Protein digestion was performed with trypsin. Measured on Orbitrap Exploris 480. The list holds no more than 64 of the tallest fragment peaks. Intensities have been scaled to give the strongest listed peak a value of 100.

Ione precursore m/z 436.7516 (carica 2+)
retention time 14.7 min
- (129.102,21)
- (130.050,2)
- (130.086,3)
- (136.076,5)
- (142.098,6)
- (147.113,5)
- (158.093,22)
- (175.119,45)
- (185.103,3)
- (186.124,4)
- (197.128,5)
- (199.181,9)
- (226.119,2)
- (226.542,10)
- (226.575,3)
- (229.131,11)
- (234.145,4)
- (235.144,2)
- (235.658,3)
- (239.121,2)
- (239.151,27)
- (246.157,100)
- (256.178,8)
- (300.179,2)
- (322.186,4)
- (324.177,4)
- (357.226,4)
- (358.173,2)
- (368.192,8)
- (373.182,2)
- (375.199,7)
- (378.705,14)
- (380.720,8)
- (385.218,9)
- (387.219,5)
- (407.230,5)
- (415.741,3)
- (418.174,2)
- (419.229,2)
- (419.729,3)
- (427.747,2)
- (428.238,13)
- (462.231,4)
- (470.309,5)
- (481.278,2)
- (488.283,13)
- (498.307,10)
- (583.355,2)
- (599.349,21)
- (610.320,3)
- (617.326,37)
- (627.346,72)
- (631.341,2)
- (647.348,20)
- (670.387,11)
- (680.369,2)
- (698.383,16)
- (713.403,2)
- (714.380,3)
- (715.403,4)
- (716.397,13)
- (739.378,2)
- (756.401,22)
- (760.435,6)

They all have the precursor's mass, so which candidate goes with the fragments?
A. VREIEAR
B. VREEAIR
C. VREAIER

Answer: A

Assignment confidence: firm, 99%
What each peak is:
175.12 → y1 +R
246.16 → y2 +A
375.20 → y3 +E
488.28 → y4 +I
617.33 → y5 +E
387.22 → y6++ +R
256.18 → b2 +VR
385.22 → b3 +E
498.31 → b4 +I
627.35 → b5 +E
698.38 → b6 +A
158.09 → y1-NH3
229.13 → y2-NH3
358.17 → y3-NH3
756.40 → y6-NH3
378.71 → y6-NH3++
239.15 → b2-NH3
368.19 → b3-NH3
481.28 → b4-NH3
610.32 → b5-NH3
680.37 → b6-H2O
357.23 → a3
470.31 → a4
599.35 → a5
670.39 → a6
427.75 → precursor-H2O++
428.24 → precursor-NH3++